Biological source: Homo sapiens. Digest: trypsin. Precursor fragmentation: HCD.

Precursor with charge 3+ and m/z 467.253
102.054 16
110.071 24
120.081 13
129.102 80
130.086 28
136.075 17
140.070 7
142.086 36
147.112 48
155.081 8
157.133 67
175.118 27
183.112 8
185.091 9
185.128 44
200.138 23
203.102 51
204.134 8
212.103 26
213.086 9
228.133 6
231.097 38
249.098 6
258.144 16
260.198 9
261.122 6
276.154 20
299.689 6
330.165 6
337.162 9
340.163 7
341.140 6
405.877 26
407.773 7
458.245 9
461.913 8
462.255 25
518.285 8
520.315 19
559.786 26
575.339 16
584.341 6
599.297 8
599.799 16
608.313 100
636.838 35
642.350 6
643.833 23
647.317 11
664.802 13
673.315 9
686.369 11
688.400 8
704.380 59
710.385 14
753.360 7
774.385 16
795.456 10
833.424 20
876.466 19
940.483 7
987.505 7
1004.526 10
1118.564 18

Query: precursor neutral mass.
In daltons, 1398.737, from (m/z − 1.00728) × 3.

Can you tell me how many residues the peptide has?
It contains 12 residues.

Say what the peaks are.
{"608.313": "y10^2", "129.102": "y1-H2O", "157.133": "a2", "203.102": "y3^2", "147.112": "y1", "185.128": "b2", "130.086": "y1-NH3", "559.786": "y9^2", "212.103": "int(PN)", "405.877": "y10^3", "643.833": "y11^2", "276.154": "y2", "876.466": "y7", "1118.564": "y9", "258.144": "y2-H2O", "599.799": "y10-NH3^2", "102.054": "immonium E", "647.317": "y5", "1004.526": "y8", "518.285": "y4", "987.505": "y8-NH3", "340.163": "int(PNQ)"}

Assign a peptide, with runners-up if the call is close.
LAPNQTKELEEK
Reliability: 99%